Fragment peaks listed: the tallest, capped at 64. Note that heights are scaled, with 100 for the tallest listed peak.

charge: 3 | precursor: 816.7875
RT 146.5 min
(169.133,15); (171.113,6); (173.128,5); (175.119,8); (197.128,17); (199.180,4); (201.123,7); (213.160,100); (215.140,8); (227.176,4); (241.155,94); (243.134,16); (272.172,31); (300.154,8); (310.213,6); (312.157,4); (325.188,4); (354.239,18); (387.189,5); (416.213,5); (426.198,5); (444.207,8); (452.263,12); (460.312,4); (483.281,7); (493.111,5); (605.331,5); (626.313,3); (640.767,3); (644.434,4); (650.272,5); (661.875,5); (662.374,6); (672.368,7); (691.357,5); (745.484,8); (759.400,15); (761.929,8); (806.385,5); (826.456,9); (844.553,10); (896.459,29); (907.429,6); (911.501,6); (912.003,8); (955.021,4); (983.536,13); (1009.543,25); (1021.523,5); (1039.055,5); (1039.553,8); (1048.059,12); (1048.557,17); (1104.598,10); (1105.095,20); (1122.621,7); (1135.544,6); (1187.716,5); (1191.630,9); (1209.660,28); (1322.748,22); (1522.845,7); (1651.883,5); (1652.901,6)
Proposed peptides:
1) (+26)-TLLEGSGLESIISIIHSSLAEPR (75%)
Precursor neutral mass: 2447.341 Da
Fragment matches: 175.119 [y1], 272.172 [y2], 672.368 [y6], 759.400 [y7], 896.459 [y8], 1009.543 [y9], 1122.621 [y10], 1209.660 [y11], 605.331 [y11^2+], 1322.748 [y12], 661.875 [y12^2+], 1522.845 [y14], 761.929 [y14^2+], 826.456 [y15^2+], 911.501 [y17^2+], 955.021 [y18^2+], 983.536 [y19^2+], 1048.059 [y20^2+], 1104.598 [y21^2+], 241.155 [b2], 354.239 [b3], 483.281 [b4], 1039.055 [y20-18^2+], 1039.553 [y20-17^2+], 213.160 [a2], 171.113 [int. GL], 173.128 [int. SI-28], 199.180 [int. LL-28], 201.123 [int. SI], 215.140 [int. LE-28], 227.176 [int. LL], 243.134 [int. LE], 300.154 [int. LEG], 387.189 [int. LEGS], 662.374 [y12^2+ iso1], 912.003 [y17^2+ iso1], 1048.557 [y20^2+ iso1], 1105.095 [y21^2+ iso1]

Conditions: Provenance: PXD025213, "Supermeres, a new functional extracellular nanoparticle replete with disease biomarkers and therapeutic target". Sampled organism(s): Homo sapiens. Enzymatic digestion was performed using trypsin. MS instrument: Q Exactive Plus | fragmentation: HCD.